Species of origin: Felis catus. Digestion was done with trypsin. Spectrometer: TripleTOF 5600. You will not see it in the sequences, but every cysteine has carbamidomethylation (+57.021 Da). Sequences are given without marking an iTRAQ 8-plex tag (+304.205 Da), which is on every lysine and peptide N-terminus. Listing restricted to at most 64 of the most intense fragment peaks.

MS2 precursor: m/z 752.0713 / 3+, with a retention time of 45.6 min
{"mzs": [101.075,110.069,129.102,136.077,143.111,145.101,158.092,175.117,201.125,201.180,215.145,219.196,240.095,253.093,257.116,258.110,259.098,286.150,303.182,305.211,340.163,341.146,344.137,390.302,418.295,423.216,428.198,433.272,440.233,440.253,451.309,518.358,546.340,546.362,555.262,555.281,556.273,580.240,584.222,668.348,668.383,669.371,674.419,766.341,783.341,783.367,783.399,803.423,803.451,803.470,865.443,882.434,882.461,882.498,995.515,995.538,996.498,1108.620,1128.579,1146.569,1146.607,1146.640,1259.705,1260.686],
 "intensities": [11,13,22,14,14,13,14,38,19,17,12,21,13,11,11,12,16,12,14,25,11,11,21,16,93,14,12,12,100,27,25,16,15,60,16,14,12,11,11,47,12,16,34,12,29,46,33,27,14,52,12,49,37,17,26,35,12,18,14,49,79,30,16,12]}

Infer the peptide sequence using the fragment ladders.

The 3+ precursor at m/z 752.0713 corresponds to a neutral mass of 2253.192 Da.

The y-ion series, read from the C-terminus, with a start of 19.018 (water plus a proton):
y1 175.117: +156.099 = R
y2 303.182: +128.065 = Q
y3 440.233: +137.051 = H
y4 555.262: +115.029 = D
y5 668.348: +113.086 = L/I
y6 783.367: +115.019 = D
y7 882.434: +99.067 = V
y9 1108.620: +226.186 = a gap consistent with L/I + L/I
MH+ - last y ion: 1145.58 = an unresolved gap

b series, read from the N-terminus, starting from a proton (1.007):
b1 418.295: +417.288 = L/I with the terminal +304.21
b2 546.362: +128.067 = Q
b3 674.419: +128.057 = Q
b4 803.451: +129.032 = E
b(n) 1146.607: +343.156 = an unresolved gap

What the steps support is LQQE[gap 343.156][gap 226.186]VDLDHQR; they leave the rest open. Read L as L or I.

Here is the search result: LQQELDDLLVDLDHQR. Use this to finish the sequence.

Gap 343.156 -> LDD (343.138)
Gap 226.186 -> LL (226.168)
The whole peptide comes to 2253.191 Da, against 2253.192 measured.

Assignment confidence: near certain, 99%
Fragment ions: y3 = 440.233, b1 = 418.295, b7 = 1146.607, b2 = 546.362, y7 = 882.434, y5 = 668.348, y6 = 783.367, y1 = 175.117, y8 = 995.538, b3 = 674.419, tag ion = 305.211, y9 = 1108.620, y4 = 555.262, a2 = 518.358, a1 = 390.302, b7-H2O = 1128.579, b4 = 803.451, y1-NH3 = 158.092, y2 = 303.182, y3-NH3 = 423.216, imm H = 110.069, y6-NH3 = 766.341, internal-QE = 258.110, y2-NH3 = 286.150, internal-DH = 253.093